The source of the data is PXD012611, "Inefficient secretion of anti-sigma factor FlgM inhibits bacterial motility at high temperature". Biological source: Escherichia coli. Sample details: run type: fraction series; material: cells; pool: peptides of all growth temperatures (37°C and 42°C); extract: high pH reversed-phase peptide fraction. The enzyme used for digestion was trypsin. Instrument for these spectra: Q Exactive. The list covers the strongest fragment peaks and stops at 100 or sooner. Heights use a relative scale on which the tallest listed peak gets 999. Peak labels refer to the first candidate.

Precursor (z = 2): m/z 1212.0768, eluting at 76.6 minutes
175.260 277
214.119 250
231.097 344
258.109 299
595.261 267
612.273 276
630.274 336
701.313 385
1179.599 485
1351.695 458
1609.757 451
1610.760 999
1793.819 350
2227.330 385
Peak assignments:
1179.599	y11
1351.695	y13
1609.757	y15
701.313	b7
231.097	b2
630.274	b6
258.109	int. EQ
612.273	b6-H2O
214.119	int. AAA
Peptide matches:
#1 TEEQAAAIEQ(deam)TAASMEQ(deam)LTATVK (prob. 85%)
Precursor error: -1.3 ppm | Protein: Methyl-accepting chemotaxis protein III (trg, P05704) | Protein's organism: Escherichia coli | Measured neutral mass: 2422.139 Da | Residues the ladder does not order: T1-E2, E3-A6, E9-Q10, T11-A12, A13-K23